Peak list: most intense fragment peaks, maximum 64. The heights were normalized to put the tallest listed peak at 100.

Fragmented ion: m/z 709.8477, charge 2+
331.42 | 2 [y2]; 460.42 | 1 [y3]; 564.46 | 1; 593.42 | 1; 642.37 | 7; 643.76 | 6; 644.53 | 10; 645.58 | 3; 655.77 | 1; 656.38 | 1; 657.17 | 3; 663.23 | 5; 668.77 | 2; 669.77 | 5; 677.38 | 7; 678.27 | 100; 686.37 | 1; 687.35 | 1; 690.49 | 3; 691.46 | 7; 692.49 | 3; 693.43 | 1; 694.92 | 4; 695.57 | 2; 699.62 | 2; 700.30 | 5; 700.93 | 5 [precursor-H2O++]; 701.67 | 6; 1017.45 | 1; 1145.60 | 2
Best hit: (+57.02)-SPLAQM(+15.99)EEERR
Chance of being right: 35%
Observed mass: 1417.681 Da

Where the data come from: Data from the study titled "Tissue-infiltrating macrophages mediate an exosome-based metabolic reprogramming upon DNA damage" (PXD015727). This one is from Mus musculus. Sample details: run type: fraction series; material: bone marrow-derived macrophage conditioned medium; medium: serum-free medium; time: 24 hours culture; extract: SDS-PAGE gel slices, in-gel trypsin digest. The digesting enzyme was trypsin. For these measurements the instrument was LTQ Orbitrap. Fragment masses are of low resolution, good to about 0.5 m/z.